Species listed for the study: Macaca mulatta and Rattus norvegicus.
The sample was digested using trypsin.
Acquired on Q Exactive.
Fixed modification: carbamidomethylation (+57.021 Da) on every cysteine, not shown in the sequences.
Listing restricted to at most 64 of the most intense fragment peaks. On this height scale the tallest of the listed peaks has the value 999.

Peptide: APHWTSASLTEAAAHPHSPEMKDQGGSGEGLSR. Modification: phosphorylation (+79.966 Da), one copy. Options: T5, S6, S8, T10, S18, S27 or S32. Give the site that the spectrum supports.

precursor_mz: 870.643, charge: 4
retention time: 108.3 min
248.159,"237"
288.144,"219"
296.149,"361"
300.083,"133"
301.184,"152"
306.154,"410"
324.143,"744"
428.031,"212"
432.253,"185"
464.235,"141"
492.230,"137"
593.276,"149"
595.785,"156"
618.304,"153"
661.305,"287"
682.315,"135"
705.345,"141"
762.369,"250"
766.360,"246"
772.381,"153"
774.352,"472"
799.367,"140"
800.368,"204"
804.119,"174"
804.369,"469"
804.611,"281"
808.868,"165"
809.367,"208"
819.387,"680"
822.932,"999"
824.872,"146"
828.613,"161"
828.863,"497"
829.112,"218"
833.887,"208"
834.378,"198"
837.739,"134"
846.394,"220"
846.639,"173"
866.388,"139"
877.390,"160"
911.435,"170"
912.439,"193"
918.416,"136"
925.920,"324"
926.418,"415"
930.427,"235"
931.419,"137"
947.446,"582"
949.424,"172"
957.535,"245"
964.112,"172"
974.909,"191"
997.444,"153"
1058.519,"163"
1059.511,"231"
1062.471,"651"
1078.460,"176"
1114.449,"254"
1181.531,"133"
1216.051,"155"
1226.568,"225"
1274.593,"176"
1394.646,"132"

Evidence: b15^2 at 766.360, y18^2 at 974.909 and b14 at 1394.646. Fits S18. Does not fit T10. Agreement with y9 at 819.387, y10 at 947.446 and y11 at 1062.471 is found for S18 but not for S27. Supporting ion data: b15^2 at 766.360, y18^2 at 974.909 and b14 at 1394.646. Fit: S18, not S8. Localized to S18: APHWTSASLTEAAAHPHS[+79.9663]PEMKDQGGSGEGLSR.

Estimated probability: 99%
Annotation: 432.253 (y4) | 705.345 (y7) | 762.369 (y8) | 819.387 (y9) | 947.446 (y10) | 1062.471 (y11) | 595.785 (y12^2) | 661.305 (y13^2) | 774.352 (y15^2) | 974.909 (y18^2) | 828.613 (y31^4) | 306.154 (b3) | 492.230 (b4) | 593.276 (b5) | 1394.646 (b14) | 766.360 (b15^2) | 930.427 (y10-17) | 808.868 (y16-98^2) | 877.390 (y17-98^2) | 925.920 (y18-98^2) | 1216.051 (y24-98^2) | 288.144 (b3-18) | 464.235 (a4) | 809.367 (y16-98^2 M+1) | 828.863 (y31^4 M+1) | 829.112 (y31^4 M+2) | 926.418 (y18-98^2 M+1)